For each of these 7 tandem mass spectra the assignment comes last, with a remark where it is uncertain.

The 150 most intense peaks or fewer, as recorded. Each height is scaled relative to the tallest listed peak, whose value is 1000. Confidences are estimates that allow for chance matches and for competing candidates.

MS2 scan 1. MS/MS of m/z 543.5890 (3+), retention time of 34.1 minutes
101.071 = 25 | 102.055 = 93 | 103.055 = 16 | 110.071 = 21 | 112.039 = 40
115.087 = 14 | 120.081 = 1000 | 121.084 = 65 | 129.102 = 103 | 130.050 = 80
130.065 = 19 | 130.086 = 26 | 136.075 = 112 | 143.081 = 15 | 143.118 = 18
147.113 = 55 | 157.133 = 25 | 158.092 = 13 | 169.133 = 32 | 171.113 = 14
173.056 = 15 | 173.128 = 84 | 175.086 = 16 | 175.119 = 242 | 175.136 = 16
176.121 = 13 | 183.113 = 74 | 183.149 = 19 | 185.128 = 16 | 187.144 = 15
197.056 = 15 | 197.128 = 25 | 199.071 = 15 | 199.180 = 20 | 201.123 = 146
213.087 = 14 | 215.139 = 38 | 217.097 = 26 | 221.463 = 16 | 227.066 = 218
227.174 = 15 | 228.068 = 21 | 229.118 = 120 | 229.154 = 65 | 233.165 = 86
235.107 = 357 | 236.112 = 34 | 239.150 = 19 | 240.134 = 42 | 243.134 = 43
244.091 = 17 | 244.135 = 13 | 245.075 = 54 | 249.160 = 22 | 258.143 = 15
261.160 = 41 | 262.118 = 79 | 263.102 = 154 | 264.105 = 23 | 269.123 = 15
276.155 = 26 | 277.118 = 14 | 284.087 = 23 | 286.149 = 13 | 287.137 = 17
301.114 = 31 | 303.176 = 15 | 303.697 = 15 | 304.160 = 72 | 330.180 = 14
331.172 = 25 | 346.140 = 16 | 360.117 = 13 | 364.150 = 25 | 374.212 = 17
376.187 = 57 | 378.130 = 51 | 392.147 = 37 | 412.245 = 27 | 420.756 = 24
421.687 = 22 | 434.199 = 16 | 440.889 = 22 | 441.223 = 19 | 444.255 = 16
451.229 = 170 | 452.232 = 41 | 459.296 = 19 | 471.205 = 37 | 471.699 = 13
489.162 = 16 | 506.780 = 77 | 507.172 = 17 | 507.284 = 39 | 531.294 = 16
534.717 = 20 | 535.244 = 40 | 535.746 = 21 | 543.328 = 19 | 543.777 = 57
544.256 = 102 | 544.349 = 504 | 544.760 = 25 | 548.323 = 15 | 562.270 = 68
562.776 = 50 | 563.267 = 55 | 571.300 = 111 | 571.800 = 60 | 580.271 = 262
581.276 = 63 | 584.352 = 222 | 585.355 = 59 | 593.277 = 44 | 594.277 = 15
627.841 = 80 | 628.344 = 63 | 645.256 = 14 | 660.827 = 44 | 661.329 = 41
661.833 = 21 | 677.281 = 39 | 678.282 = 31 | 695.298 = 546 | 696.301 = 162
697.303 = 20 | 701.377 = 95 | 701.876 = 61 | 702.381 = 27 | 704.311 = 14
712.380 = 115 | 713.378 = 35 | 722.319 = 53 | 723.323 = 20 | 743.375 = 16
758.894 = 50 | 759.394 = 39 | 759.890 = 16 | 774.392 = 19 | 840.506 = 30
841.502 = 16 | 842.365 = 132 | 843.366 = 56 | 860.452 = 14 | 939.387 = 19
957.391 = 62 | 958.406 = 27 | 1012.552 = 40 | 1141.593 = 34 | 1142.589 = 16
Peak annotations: 147.113 [y1], 276.155 [y2], 593.277 [y5], 722.319 [y6], 535.244 [b4], 129.102 [y1-18], 130.086 [y1-17], 258.143 [y2-18], 704.311 [y6-18], 102.055 [a1], 136.075 [imm(Y)], 594.277 [y5 iso1], 723.323 [y6 iso1]
Sequence: EEYITSALESTEEK (confidence 90%)
Calculated mass: 1627.7465 Da | Explained intensity: 7% | From protein: Kinesin-like protein KIF11 (KIF11, P52732) | Location: 478-491

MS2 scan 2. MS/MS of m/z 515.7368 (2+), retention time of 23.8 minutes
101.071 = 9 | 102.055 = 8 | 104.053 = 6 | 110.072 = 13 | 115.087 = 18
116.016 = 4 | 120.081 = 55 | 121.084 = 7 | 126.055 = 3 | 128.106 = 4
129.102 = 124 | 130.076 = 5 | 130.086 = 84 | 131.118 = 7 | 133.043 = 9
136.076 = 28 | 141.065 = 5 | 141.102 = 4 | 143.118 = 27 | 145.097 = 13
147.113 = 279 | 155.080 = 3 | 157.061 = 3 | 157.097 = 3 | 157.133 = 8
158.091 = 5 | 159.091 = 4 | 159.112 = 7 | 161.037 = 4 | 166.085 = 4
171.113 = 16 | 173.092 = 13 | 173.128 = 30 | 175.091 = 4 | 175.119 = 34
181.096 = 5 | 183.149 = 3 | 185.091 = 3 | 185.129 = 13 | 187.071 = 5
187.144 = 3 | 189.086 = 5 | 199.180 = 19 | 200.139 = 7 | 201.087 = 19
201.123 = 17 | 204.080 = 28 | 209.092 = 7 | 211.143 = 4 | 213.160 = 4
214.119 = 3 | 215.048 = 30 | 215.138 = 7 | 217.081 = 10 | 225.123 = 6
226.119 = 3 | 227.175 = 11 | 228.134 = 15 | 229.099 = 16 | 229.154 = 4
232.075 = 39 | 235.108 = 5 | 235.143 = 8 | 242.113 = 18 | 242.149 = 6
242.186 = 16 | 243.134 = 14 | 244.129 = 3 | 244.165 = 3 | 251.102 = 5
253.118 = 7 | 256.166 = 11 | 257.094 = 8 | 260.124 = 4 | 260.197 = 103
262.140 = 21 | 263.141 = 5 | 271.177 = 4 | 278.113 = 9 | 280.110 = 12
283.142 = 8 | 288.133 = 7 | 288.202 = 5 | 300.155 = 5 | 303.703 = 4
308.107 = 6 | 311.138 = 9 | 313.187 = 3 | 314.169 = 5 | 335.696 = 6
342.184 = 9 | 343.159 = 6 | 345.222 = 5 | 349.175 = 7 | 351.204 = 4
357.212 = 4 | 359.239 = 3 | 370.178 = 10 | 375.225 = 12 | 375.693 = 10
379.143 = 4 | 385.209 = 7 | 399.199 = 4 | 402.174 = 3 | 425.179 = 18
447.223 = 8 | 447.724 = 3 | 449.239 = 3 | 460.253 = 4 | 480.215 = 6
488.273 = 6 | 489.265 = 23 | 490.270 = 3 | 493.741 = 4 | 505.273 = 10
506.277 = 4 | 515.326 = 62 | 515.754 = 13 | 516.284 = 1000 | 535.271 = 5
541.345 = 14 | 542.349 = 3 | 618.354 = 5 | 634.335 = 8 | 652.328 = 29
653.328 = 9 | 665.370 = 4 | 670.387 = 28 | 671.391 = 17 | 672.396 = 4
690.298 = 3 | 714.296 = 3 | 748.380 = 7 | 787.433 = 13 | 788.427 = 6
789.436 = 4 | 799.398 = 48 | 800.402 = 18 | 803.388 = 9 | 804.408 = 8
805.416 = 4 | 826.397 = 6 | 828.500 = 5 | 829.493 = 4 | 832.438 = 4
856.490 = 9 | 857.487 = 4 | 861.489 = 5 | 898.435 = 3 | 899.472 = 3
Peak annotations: 147.113 [y1], 262.140 [y2], 375.225 [y3], 489.265 [y4], 652.328 [y5], 799.398 [y6], 480.215 [y7^2+], 232.075 [b2], 379.143 [b3], 129.102 [y1-18], 130.086 [y1-17], 244.129 [y2-18], 357.212 [y3-18], 204.080 [a2], 343.159 [int(NLD)], 425.179 [int(FYN)], 120.081 [imm(F)], 133.043 [imm(C(cam))], 136.076 [imm(Y)], 121.084 [imm(F) iso1], 263.141 [y2 iso1], 490.270 [y4 iso1], 653.328 [y5 iso1], 800.402 [y6 iso1]
Sequence: AC[+57.0215]FYNLDK (confidence 99%)
Calculated mass: 1029.4590 Da | Explained intensity: 29% | From protein: Splicing factor 45 (RBM17, Q96I25) | Location: 384-391

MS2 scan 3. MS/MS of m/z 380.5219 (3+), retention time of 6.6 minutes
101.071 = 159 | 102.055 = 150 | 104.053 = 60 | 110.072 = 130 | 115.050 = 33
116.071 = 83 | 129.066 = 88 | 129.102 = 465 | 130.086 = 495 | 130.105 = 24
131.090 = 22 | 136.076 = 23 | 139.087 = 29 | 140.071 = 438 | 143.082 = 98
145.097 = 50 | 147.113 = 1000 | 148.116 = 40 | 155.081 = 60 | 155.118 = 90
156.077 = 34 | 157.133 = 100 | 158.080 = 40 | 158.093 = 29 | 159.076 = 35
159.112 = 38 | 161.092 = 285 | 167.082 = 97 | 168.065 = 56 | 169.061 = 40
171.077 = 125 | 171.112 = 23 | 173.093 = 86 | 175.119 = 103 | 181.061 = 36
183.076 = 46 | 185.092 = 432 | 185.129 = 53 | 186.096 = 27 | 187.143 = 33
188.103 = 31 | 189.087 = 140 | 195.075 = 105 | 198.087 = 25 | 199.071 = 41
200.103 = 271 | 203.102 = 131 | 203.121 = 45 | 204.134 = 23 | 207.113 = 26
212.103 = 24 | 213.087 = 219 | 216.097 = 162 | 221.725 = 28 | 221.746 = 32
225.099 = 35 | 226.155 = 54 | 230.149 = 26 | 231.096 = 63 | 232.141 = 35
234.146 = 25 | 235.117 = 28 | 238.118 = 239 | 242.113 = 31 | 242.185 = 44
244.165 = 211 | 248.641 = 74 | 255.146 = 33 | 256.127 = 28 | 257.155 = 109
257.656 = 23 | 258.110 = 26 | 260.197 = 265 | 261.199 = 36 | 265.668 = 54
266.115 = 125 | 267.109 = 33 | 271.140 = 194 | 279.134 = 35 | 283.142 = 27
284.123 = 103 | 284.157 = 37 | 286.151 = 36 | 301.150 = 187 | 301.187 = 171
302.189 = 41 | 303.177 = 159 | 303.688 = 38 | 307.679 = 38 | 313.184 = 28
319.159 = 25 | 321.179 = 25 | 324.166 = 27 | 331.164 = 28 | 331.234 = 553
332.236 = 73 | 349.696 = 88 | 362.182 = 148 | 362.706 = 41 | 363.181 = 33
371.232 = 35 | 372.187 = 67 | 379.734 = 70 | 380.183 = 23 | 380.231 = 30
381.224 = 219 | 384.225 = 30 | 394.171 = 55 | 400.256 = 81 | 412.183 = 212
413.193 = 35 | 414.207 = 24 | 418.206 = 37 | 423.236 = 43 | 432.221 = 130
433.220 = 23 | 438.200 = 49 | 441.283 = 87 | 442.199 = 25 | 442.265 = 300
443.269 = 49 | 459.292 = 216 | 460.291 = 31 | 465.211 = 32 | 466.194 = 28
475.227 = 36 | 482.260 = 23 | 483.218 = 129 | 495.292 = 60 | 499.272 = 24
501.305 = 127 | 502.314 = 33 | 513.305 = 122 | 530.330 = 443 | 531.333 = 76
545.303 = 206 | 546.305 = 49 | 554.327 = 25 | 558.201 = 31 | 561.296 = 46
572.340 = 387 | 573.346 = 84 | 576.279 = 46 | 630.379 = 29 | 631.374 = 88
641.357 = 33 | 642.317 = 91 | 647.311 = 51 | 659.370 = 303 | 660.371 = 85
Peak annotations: 175.119 [y1], 232.141 [y2], 418.206 [y4], 475.227 [y5], 238.118 [y5^2+], 225.099 [b2], 324.166 [b3], 423.236 [b4], 158.093 [y1-17], 102.055 [imm(E)], 110.072 [imm(H)]
Sequence: HSVVAGGGGGEGR (confidence 50%) or EGYMEKTGPK (confidence 10%)
The evidence is split between these peptides.

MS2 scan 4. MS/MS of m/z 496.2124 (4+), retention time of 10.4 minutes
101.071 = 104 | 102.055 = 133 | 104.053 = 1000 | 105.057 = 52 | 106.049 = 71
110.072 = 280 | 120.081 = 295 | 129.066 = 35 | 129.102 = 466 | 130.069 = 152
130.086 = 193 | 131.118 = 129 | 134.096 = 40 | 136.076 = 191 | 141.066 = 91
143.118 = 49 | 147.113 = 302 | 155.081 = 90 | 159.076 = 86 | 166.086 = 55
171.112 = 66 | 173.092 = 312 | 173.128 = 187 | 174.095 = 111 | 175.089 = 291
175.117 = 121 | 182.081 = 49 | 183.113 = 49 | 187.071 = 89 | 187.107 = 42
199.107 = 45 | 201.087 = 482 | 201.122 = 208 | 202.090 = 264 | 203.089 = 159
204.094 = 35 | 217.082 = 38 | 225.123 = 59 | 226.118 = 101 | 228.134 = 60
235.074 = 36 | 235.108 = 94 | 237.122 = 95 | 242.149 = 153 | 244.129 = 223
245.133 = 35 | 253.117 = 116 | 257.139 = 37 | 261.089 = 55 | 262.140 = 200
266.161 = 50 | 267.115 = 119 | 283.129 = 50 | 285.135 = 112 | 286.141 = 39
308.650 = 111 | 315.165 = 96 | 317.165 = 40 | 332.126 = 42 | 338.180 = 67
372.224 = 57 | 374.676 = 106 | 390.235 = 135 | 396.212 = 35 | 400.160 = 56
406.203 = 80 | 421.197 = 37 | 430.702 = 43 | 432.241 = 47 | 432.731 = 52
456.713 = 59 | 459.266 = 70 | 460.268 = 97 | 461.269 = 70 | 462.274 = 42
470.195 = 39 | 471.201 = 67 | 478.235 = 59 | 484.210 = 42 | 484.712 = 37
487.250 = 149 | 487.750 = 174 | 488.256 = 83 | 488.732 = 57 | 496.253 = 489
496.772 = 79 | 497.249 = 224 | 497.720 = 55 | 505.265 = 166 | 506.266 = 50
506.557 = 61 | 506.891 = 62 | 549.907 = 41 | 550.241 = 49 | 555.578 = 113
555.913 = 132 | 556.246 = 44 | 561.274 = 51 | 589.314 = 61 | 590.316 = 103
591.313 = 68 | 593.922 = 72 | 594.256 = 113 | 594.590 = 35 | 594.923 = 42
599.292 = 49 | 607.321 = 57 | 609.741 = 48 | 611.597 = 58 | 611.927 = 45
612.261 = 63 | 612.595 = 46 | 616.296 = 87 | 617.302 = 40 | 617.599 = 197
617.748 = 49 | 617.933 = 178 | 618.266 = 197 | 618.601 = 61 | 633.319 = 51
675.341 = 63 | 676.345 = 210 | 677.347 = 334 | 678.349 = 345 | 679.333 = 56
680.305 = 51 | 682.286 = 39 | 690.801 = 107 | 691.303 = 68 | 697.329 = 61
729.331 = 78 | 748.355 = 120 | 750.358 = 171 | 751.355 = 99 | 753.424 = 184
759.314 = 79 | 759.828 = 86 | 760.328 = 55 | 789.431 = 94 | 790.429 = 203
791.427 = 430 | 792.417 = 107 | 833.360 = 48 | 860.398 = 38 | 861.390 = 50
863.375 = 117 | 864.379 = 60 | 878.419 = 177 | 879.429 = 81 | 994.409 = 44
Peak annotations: 147.113 [y1], 262.140 [y2], 390.235 [y3], 505.265 [y4], 633.319 [y5], 317.165 [y5^2+], 748.355 [y6], 374.676 [y6^2+], 863.375 [y7], 994.409 [y8], 690.801 [y11^2+], 506.557 [y12^3+], 555.578 [y13^3+], 593.922 [y14^3+], 617.599 [y15^3+], 617.748 [b10^2+], 129.102 [y1-18], 130.086 [y1-17], 244.129 [y2-18], 372.224 [y3-18], 187.107 [y3-17^2+], 487.250 [y4-18], 616.296 [y5-17], 308.650 [y5-17^2+], 682.286 [y11-17^2+], 175.089 [a2], 400.160 [int(DFH)], 471.201 [int(ADFH)], 101.071 [imm(Q)], 102.055 [imm(E)], 104.053 [imm(M)], 110.072 [imm(H)], 120.081 [imm(F)], 105.057 [imm(M) iso1], 245.133 [y2-18 iso1], 488.256 [y4-18 iso1], 506.266 [y4 iso1], 506.891 [y12^3+ iso1], 555.913 [y13^3+ iso1], 556.246 [y13^3+ iso2], 594.256 [y14^3+ iso1], 594.590 [y14^3+ iso2], 594.923 [y14^3+ iso3], 617.302 [y5-17 iso1], 617.933 [y15^3+ iso1], 618.266 [y15^3+ iso2], 618.601 [y15^3+ iso3], 691.303 [y11^2+ iso1], 864.379 [y7 iso1]
Sequence: MADFHKEEMDDQDKDK (confidence 99%)
Calculated mass: 1980.8193 Da | Explained intensity: 39% | From protein: Thyroid hormone receptor-associated protein 3 (THRAP3, Q9Y2W1) | Location: 422-437

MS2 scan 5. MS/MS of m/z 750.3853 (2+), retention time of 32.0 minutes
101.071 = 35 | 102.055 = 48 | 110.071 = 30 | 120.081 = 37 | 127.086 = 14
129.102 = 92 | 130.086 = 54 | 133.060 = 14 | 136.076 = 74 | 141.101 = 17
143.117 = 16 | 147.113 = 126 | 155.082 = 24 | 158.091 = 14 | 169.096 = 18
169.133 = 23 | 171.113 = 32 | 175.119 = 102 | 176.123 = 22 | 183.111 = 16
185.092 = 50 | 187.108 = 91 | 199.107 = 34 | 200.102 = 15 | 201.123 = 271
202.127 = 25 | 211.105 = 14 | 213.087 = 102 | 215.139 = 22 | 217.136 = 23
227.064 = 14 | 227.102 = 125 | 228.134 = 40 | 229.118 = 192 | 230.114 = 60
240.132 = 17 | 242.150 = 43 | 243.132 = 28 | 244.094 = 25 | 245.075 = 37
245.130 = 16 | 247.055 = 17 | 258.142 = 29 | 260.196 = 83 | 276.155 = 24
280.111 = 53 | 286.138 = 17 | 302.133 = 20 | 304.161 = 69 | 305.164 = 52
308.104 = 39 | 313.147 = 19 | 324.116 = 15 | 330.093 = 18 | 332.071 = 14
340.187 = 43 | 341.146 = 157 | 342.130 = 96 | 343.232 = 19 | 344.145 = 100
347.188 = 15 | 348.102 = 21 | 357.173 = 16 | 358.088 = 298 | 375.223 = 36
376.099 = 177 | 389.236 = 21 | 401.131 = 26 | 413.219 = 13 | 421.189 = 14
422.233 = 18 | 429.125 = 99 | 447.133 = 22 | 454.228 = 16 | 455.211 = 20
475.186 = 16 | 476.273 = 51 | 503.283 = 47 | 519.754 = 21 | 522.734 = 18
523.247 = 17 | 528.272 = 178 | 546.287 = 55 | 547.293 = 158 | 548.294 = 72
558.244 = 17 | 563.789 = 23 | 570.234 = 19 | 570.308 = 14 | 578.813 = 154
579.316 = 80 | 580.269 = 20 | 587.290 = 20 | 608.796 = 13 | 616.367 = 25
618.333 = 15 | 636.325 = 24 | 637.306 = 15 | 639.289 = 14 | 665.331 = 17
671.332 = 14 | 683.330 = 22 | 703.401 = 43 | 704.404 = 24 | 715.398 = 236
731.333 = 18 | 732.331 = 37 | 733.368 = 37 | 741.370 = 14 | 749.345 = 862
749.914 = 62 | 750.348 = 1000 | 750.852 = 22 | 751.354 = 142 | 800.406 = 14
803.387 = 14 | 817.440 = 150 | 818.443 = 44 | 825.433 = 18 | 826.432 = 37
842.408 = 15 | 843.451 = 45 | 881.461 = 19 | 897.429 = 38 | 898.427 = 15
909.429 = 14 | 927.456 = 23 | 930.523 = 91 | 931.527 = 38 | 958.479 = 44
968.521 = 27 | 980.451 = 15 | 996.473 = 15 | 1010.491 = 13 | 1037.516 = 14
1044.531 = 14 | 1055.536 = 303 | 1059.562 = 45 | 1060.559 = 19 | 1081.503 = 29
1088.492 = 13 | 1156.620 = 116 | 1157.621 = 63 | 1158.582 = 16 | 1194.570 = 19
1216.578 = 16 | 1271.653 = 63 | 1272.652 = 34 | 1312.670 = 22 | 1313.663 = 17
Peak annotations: 147.113 [y1], 260.196 [y2], 375.223 [y3], 503.283 [y4], 616.367 [y5], 703.401 [y6], 817.440 [y7], 930.523 [y8], 1059.562 [y9], 1156.620 [y10], 578.813 [y10^2+], 1271.653 [y11], 636.325 [y11^2+], 229.118 [b2], 344.145 [b3], 570.234 [b5], 683.330 [b6], 129.102 [y1-18], 130.086 [y1-17], 800.406 [y7-17], 211.105 [b2-18], 980.451 [b9-17], 201.123 [a2], 741.370 [precursor-18^2+], 324.116 [int(EDP-18)], 340.187 [int(PEI)], 342.130 [int(EDP)], 454.228 [int(PEIN)], 455.211 [int(DPEI)], 101.071 [imm(Q)], 102.055 [imm(E)], 202.127 [a2 iso1], 579.316 [y10^2+ iso1], 704.404 [y6 iso1], 818.443 [y7 iso1], 931.527 [y8 iso1], 1060.559 [y9 iso1], 1157.621 [y10 iso1], 1272.652 [y11 iso1]
Sequence: VEDPEINSIQDIK (confidence 99%)
Calculated mass: 1498.7515 Da | Explained intensity: 27% | From protein: Protein RRP5 homolog (PDCD11, Q14690) | Location: 1310-1322

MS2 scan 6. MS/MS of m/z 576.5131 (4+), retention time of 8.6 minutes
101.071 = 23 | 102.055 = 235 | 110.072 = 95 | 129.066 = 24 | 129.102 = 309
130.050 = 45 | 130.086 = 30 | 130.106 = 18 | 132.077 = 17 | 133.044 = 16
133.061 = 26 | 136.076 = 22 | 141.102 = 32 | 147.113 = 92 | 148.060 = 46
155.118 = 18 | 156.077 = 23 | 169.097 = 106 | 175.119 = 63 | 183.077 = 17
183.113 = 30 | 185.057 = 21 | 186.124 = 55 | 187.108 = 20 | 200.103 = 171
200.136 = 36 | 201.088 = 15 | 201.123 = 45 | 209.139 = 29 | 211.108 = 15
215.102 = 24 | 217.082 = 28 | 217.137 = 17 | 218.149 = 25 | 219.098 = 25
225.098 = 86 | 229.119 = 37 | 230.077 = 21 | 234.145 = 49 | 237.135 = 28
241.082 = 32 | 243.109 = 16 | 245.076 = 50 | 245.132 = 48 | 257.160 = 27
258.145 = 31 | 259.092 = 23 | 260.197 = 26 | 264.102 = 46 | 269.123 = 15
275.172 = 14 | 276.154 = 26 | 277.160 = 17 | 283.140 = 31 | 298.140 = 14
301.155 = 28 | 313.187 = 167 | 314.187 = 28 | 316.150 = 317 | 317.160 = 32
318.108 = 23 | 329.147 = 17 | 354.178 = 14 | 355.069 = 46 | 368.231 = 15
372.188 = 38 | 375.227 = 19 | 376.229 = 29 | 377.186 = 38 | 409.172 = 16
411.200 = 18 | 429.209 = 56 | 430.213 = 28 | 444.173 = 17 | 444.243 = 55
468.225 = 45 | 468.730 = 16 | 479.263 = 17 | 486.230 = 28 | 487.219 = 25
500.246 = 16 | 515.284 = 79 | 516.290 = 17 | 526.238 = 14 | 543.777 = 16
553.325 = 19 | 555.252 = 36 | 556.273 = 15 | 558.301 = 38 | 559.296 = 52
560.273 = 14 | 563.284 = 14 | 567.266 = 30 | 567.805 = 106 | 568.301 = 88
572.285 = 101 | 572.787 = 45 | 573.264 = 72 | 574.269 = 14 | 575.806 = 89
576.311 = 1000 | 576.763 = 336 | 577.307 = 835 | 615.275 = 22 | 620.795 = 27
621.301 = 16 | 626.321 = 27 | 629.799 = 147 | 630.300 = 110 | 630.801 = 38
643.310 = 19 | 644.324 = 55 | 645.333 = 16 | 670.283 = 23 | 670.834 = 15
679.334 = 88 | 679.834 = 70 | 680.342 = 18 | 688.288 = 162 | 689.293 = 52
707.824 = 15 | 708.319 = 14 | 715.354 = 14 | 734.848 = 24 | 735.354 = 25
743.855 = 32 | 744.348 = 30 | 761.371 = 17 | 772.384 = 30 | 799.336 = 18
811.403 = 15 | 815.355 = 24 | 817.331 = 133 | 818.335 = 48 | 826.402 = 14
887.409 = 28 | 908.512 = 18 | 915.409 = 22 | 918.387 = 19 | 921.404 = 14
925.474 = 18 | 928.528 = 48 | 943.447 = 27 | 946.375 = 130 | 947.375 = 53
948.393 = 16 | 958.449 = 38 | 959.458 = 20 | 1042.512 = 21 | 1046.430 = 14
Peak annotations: 148.060 [y1], 219.098 [y2], 316.150 [y3], 444.243 [y4], 515.284 [y5], 258.145 [y5^2+], 644.324 [y6], 772.384 [y8], 887.409 [y9], 958.449 [y10], 543.777 [y11^2+], 572.285 [y12^2+], 629.799 [y13^2+], 679.334 [y14^2+], 743.855 [y15^2+], 186.124 [b2], 257.160 [b3], 429.209 [b5], 486.230 [b6], 573.264 [b7], 688.288 [b8], 817.331 [b9], 409.172 [b9^2+], 946.375 [b10], 130.050 [y1-18], 201.088 [y2-18], 298.140 [y3-18], 626.321 [y6-18], 563.284 [y12-18^2+], 620.795 [y13-18^2+], 734.848 [y15-18^2+], 169.097 [b2-17], 411.200 [b5-18], 468.225 [b6-18], 555.252 [b7-18], 670.283 [b8-18], 101.071 [int(GA-28)], 129.066 [int(GA)], 187.108 [int(VD-28)], 201.123 [int(EV-28)], 211.108 [int(EV-18)], 215.102 [int(VD)], 217.082 [int(DE-28)], 229.119 [int(EV)], 230.077 [int(GDG)], 241.082 [int(EE-18)], 245.076 [int(DE)], 259.092 [int(EE)], 329.147 [int(GAEA)], 368.231 [int(AKPA)], 372.188 [int(DGKA)], 102.055 [imm(E)], 430.213 [b5 iso1], 516.290 [y5 iso1], 572.787 [y12^2+ iso1], 574.269 [b7 iso1], 621.301 [y13-18^2+ iso1], 630.300 [y13^2+ iso1], 630.801 [y13^2+ iso2], 645.333 [y6 iso1], 679.834 [y14^2+ iso1], 680.342 [y14^2+ iso2], 689.293 [b8 iso1], 735.354 [y15-18^2+ iso1], 818.335 [b9 iso1], 947.375 [b10 iso1], 959.458 [y10 iso1]
Sequence: KGAGDGSDEEVDGKADGAEAKPAE (confidence 99%)
Calculated mass: 2302.0197 Da | Explained intensity: 40% | From protein: Myosin-9 (MYH9, P35579) | Location: 1937-1960

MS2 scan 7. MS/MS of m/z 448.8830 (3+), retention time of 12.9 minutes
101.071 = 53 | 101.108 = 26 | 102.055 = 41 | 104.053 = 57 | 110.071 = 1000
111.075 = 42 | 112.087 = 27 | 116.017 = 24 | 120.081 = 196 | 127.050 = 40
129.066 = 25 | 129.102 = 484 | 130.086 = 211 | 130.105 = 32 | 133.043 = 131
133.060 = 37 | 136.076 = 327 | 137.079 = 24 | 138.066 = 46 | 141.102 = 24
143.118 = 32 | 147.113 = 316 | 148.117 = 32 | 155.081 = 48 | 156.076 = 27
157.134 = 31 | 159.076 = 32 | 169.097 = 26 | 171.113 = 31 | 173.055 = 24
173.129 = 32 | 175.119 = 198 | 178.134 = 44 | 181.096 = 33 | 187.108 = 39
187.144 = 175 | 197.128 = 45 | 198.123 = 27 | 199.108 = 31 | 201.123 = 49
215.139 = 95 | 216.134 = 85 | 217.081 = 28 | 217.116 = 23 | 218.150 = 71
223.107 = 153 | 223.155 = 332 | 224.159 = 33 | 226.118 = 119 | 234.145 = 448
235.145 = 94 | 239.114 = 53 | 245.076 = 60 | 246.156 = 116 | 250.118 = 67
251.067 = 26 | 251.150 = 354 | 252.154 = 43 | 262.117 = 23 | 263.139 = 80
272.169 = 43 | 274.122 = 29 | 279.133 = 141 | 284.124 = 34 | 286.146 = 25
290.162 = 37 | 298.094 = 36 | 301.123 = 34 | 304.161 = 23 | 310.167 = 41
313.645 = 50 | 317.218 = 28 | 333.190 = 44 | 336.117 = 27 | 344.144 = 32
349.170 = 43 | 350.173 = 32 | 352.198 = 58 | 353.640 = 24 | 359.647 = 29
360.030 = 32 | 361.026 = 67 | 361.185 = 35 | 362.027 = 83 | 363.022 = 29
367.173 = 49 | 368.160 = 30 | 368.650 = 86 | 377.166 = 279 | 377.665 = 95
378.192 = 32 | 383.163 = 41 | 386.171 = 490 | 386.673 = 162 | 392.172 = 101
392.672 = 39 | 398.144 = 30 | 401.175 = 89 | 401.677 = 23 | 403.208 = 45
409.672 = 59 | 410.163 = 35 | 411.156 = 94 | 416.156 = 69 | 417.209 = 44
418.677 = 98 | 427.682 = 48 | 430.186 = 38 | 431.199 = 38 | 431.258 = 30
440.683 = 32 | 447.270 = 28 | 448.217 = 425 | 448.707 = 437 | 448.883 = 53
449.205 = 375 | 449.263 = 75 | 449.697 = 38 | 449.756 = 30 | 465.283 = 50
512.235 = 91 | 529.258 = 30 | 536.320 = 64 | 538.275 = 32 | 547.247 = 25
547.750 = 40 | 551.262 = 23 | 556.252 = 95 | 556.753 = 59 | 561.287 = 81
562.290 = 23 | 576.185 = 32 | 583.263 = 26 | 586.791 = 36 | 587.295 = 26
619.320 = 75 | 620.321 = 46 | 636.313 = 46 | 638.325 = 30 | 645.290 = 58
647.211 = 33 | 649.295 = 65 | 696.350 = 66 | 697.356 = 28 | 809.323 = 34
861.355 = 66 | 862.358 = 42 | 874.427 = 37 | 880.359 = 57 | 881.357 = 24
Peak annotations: 147.113 [y1], 234.145 [y2], 349.170 [y3], 512.235 [y4], 649.295 [y5], 809.323 [y6], 880.359 [y7], 440.683 [y7^2+], 547.750 [y9^2+], 251.150 [b2], 352.198 [b3], 465.283 [b4], 536.320 [b5], 696.350 [b6], 417.209 [b7^2+], 556.252 [b9^2+], 129.102 [y1-18], 130.086 [y1-17], 216.134 [y2-18], 217.116 [y2-17], 447.270 [b4-18], 547.247 [b9-18^2+], 223.155 [a2], 448.883 [precursor^3+], 416.156 [int(HYD)], 576.185 [int(C[+57.0215]HYD)], 101.108 [imm(K)], 110.071 [imm(H)], 133.043 [imm(C(cam))], 136.076 [imm(Y)], 111.075 [imm(H) iso1], 130.105 [y1-18 iso1], 137.079 [imm(Y) iso1], 148.117 [y1 iso1], 224.159 [a2 iso1], 235.145 [y2 iso1], 252.154 [b2 iso1], 556.753 [b9^2+ iso1], 697.356 [b6 iso1], 881.357 [y7 iso1]
Sequence: HLTLAC[+57.0215]HYDSK (confidence 99%)
Calculated mass: 1343.6292 Da | Explained intensity: 41% | From protein: Glutaminyl-peptide cyclotransferase-like protein (QPCTL, Q9NXS2) | Location: 162-172

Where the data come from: Sample source (organism): Homo sapiens. Proteins were proteolysed with trypsin. Precursors were fragmented using HCD; instrument: Q Exactive HF.